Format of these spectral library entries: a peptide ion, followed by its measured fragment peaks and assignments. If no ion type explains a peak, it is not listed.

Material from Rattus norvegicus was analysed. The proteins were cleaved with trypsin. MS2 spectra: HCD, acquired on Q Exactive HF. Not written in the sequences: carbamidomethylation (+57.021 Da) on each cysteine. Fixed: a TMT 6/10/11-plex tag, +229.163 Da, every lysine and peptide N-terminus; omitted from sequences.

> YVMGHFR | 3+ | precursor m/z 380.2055
(104.053, 23) Imm-M
(110.072, 34) Imm-H
(120.081, 12) Imm-F
(136.076, 100) Imm-Y
(175.119, 14) y1
(230.171, 56) intact tag
(322.188, 15) y2
(393.234, 26) b1
(459.246, 7) y3
(492.304, 25) b2
(516.268, 21) y4
(647.309, 6) y5
Reliability: confident, 99%

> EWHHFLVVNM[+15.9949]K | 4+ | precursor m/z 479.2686
(110.072, 78) Imm-H
(120.081, 14) Imm-F
(230.171, 52) intact tag
(376.276, 100) y1
(410.209, 47) b4^2
(483.744, 67) b5^2
(540.286, 60) b6^2
(545.295, 13) b2
(589.820, 32) b7^2
(654.362, 14) a3
(682.353, 50) b3
Reliability: confident, 99%

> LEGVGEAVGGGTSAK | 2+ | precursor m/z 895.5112
(230.171, 100) intact tag
(343.254, 48) b1
(376.277, 69) y1
(447.316, 16) y2
(472.296, 34) b2
(529.320, 19) b3
(534.349, 15) y3
(628.391, 37) b4
(749.435, 17) y6
(806.457, 75) y7
(814.451, 34) b6
(885.487, 33) b7
(886.504, 54) parent-H2O^2
(905.525, 17) y8
(976.558, 36) y9
(984.558, 37) b8
(1041.585, 15) b9
(1162.628, 44) y11
(1318.719, 24) y13
(1447.747, 20) y14
Reliability: confident, 99%

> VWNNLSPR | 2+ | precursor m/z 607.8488
(175.119, 30) y1
(230.171, 100) intact tag
(255.146, 42) y2-NH3
(272.172, 19) y2
(301.245, 28) a1
(329.239, 28) b1
(342.178, 11) y3-NH3
(598.838, 19) parent-H2O^2
(599.338, 19) parent-NH3^2
(700.376, 14) y6
(743.406, 30) b4
(856.488, 16) b5
(886.459, 42) y7
(943.517, 24) b6
(1040.571, 11) b7
Reliability: confident, 99%

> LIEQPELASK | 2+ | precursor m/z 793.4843
(230.171, 100) intact tag
(315.260, 16) a1
(343.255, 49) b1
(376.276, 50) y1
(456.340, 35) b2
(463.310, 23) y2
(534.346, 16) y3
(585.382, 45) b3
(647.431, 12) y4
(685.451, 12) a4
(713.441, 57) b4
(784.480, 11) parent-H2O^2
(784.981, 19) parent-H2O^2 iso1
(873.526, 70) y6
(939.537, 10) b6
(1001.588, 15) y7
(1052.625, 10) b7
(1123.658, 9) b8
(1130.627, 21) y8
(1243.719, 16) y9
Reliability: confident, 99%